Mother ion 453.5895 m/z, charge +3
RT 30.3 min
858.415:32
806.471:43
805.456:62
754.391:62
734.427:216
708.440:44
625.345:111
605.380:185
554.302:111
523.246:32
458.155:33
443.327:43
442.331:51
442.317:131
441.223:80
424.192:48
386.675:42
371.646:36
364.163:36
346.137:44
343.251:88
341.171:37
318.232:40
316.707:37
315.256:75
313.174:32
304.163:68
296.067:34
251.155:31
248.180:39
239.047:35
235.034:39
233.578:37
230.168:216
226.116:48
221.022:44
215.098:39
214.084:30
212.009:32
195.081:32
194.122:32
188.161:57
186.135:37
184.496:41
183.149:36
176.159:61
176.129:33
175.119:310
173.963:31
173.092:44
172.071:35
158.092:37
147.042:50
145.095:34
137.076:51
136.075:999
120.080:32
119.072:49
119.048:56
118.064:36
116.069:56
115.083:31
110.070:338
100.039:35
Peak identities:
ion	m/z
Imm-Y	136.075
Imm-H	110.070
y1	175.119
b4	734.427
cleaved tag	230.168
b3	605.380
b2	442.317
y5	625.345
y4	554.302
b1	343.251
y3	441.223
a1	315.256
y2	304.163
y6	754.391
b5	805.456
Imm-Y isotope	137.076
y3-NH3	424.192
y1-NH3	158.092
y5++	313.174
Top hit: [TMT6plex]-LVYEALHER, 99%
PTMs: a TMT 6/10/11-plex tag on the N-terminus; Chemical formula: C59[13C]4H100N15[15N]O17; Mass error: -6.6 ppm; Share of listed intensity explained: 64%; Bond coverage: 8 of 8; Order not fixed by the main ion series: none

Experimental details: Experimental condition: organism: Haematococcus pluvialis; material: extracellular vesicles from culture medium; treatment: high light (350 µmol/m2/s) and sodium acetate (45 mM) stress; extract: exosome protein extraction kit, tryptic peptides; method: TMT labelling, HPLC fractionation, LC-MS/MS. Proteins were subjected to digestion with trypsin.